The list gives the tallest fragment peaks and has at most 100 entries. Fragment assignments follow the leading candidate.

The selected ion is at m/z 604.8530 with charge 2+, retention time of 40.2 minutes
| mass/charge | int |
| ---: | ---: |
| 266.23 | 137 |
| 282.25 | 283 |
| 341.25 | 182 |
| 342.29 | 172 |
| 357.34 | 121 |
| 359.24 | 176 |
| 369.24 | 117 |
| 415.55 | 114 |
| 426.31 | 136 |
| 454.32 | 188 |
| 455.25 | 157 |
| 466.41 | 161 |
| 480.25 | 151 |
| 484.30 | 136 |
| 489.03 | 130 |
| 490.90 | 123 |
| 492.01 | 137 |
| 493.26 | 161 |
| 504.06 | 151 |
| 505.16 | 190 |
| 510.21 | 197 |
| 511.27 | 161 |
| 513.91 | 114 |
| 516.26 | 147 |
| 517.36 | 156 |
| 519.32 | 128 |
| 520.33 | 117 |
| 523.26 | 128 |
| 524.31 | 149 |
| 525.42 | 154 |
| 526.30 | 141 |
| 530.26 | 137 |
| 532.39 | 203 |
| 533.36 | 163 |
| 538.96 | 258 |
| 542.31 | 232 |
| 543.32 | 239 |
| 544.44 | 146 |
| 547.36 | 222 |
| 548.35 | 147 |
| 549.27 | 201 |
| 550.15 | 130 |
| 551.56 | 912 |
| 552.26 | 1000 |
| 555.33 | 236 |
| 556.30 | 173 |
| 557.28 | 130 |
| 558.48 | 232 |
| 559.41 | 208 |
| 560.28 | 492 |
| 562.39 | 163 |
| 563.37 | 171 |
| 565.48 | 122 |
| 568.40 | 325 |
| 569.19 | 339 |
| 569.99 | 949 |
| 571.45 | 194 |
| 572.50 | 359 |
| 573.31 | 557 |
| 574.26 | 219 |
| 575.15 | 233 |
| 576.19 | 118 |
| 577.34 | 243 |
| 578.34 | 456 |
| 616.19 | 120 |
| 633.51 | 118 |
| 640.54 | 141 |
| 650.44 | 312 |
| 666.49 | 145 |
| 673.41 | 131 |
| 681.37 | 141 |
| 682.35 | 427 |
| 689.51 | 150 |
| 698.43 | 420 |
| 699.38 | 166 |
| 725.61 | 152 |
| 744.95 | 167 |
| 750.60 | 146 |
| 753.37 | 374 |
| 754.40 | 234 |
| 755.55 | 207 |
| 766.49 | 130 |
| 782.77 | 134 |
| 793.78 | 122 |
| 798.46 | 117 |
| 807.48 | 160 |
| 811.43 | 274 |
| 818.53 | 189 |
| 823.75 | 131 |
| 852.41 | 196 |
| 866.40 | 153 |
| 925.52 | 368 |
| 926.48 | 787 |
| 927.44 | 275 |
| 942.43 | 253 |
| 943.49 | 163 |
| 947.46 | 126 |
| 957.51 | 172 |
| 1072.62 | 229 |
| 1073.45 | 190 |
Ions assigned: y4 484.30 | y6 698.43 | y7 811.43 | y8 925.52 | y9 1072.62 | b8 926.48 | b4-H2O 493.26 | b2-H2O or y2-NH3 266.23 | y6 isotope 699.38 | b8 isotope 927.44 | y9 isotope 1073.45
Possible identities:
  K(+8)FNILTSNQK(+8)	0.50

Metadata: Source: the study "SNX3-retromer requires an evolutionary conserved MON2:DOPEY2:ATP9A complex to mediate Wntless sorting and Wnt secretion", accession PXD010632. The sample was sourced from Homo sapiens. Experimental condition: strain: RPE-1; material: cell lysate; extract: GFP nanotrap immunoprecipitation; silac channels: GFP (light), GFP-SNX3 (medium), GFP-SNX12 (heavy). Protease for the digest: trypsin. Instrument: LTQ Orbitrap Velos (fragmentation by CID). The fragment scans are low resolution (about ±0.5 m/z).